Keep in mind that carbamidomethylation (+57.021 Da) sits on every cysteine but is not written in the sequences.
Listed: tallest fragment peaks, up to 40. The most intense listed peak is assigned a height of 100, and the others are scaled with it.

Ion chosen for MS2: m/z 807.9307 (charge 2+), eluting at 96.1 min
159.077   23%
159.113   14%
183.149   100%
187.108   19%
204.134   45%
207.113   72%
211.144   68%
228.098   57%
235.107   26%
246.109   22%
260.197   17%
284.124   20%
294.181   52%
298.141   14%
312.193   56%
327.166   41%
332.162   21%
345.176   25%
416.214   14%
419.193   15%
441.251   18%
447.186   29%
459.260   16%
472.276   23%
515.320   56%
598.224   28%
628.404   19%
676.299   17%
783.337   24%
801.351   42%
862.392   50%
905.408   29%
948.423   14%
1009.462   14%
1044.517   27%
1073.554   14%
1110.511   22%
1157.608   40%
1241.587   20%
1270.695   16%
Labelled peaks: [(159.077, "b_2"), (228.098, "b_3-H2O"), (246.109, "b_3"), (294.181, "int LPT-H2O"), (312.193, "int LPT"), (327.166, "b_4-H2O"), (345.176, "b_4"), (515.320, "y_5"), (628.404, "y_6"), (1044.517, "y_10"), (1157.608, "y_11"), (1270.695, "y_12")]
Interpretation: SASVILDDADLPTAVK
Certainty: 90%
Could also be: -
Modified residues: none
Molecular formula: C70H119N17O26
Monoisotopic mass: 1613.8512 Da
Error: -2.7 ppm
Matched intensity: 35%
Protein: Betaine-aldehyde dehydrogenase (betB, Q1LN16)
Taxon: Cupriavidus metallidurans
Order not fixed by the main ion series: S1-A2, D7-D10, P12-K16

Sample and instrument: The sample was obtained from Cupriavidus metallidurans CH34. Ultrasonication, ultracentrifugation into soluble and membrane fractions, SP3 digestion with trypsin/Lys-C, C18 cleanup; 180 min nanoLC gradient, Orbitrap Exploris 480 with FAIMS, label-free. Conditions of this sample: medium: Tris-buffered mineral salt medium with sodium gluconate. Proteolysis: trypsin. The peptide ions were fragmented by HCD; the mass spectrometer was Orbitrap Exploris 480.